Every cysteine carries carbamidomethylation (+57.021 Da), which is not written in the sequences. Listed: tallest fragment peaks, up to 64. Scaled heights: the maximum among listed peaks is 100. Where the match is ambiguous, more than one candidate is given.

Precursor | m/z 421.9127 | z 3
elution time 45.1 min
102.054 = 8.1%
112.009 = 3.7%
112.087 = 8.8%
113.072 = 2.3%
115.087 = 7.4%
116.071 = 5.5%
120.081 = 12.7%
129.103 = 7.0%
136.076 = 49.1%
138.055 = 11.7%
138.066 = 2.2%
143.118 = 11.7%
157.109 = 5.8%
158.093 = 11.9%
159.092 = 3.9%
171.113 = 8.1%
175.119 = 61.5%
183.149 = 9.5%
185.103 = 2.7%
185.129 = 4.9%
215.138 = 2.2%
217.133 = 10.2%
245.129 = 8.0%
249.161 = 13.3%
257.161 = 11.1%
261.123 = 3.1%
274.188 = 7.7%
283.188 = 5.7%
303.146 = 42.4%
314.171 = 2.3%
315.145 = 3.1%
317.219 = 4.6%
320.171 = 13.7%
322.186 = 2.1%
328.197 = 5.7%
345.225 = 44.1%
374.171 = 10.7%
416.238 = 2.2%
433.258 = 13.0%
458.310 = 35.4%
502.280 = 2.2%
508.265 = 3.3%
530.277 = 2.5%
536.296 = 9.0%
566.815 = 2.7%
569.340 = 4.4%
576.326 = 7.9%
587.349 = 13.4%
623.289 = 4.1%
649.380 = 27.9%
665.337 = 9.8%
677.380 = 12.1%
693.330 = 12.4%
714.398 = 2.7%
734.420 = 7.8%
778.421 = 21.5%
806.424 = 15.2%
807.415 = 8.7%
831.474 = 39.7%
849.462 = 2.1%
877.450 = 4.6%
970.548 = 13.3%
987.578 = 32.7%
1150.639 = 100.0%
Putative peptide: LYRPFEIAVR
Assignment confidence: 99%
Runners-up: none found
Formula: C60H94N16O14 | Calculated monoisotopic mass: 1262.7135 Da | Error: +2.2 ppm | Cleavages seen: 9 of 9 | Protein match: Outer membrane protein assembly factor BamA (TPE_0344, S5ZS06) | Order taken from the database: none
Annotated peaks:
ion	m/z
y1	175.119
y2	274.188
y3	345.225
y4	458.310
y5	587.349
y6	734.420
y7	831.474
y7++	416.238
y8	987.578
y9	1150.639
b3	433.258
b3++	217.133
b5	677.380
b6	806.424
y1-H2O	157.109
y1-NH3	158.093
y2-NH3	257.161
y3-NH3	328.197
y5-H2O	569.340
y8-NH3	970.548
y9-H2O++	566.815
a2	249.161
a5	649.380
a6	778.421
int AV-CO	143.118
int AV	171.113
int IA	185.129
int PF	245.129
int EIA	314.171
int YR	320.171
int PFE	374.171
int RPFE	530.277
immonium E	102.054
immonium R-NH3	112.087
immonium F	120.081
immonium Y	136.076

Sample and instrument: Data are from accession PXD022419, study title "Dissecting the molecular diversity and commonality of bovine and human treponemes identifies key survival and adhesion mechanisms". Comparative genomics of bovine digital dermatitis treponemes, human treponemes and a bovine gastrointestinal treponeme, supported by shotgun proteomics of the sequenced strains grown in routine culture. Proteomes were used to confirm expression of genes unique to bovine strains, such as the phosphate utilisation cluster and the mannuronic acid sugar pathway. The sample: organism: Treponema pedis; material: cell pellet. The digestion used trypsin. Instrument used: Q Exactive.